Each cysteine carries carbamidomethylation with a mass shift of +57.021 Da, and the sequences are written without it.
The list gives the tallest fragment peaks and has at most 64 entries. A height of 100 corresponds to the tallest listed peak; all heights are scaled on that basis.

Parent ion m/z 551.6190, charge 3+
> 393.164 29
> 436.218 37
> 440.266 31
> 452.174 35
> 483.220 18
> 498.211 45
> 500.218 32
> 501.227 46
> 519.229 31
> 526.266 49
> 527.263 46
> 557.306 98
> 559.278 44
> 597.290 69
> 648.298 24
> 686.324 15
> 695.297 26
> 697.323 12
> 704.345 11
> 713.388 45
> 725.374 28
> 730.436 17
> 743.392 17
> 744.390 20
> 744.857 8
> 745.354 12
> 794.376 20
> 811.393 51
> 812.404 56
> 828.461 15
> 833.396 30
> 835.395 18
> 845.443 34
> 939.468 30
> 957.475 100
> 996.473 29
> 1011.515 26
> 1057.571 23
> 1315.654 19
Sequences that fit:
1) KDPGQAVDVWSSHVK [near certain]
Precursor error: +2.0 ppm
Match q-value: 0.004
Protein's organism: Flavobacterium johnsoniae
Measured neutral mass: 1651.835 Da
Peptide ends: one end was not made by the enzyme
Assigned peaks:
- 557.306: y5
- 743.392: y6
- 957.475: y8
- 526.266: b5
- 597.290: b6
- 811.393: b8
- 704.345: b13^2
- 725.374: y6-H2O
- 939.468: y8-H2O
- 794.376: b8-NH3
- 744.857: b14-H2O^2
- 745.354: b14-NH3^2
- 498.211: int. WSSH

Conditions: Taxonomy: Flavobacterium johnsoniae. Conditions of this sample: medium: CYE medium. Digestion enzyme: trypsin. Analysis was carried out on timsTOF Pro.